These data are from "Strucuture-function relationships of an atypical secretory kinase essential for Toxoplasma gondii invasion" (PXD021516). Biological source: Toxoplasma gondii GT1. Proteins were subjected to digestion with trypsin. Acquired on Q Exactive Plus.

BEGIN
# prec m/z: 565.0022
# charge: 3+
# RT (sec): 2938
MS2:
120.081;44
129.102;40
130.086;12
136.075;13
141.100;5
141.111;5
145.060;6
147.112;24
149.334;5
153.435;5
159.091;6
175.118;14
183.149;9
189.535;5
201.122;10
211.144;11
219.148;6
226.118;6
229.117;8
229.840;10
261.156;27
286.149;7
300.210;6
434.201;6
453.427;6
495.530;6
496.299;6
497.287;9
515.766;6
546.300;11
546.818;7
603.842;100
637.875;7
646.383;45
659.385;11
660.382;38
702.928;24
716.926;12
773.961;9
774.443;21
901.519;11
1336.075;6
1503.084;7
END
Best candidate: REPRPFPIVNILNK
Confidence: high
Cleavages seen: 7 of 13; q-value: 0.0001; Source protein: Bifunctional dihydrofolate reductase-thymidylate synthase (Q07422); Position in protein: 566-579; Organism: Toxoplasma gondii; Measured neutral mass: 1691.985 Da
Peak identities: 603.842 is b10 2+, 120.081 is F immonium, 129.102 is y1-H2O, 660.382 is b11 2+, 261.156 is y2, 147.112 is y1, 716.926 is b12 2+, 130.086 is y1-NH3, 211.144 is PI internal, 497.287 is b8 2+, 773.961 is b13 2+, 183.149 is PI-CO internal, 286.149 is b2, 546.818 is b9 2+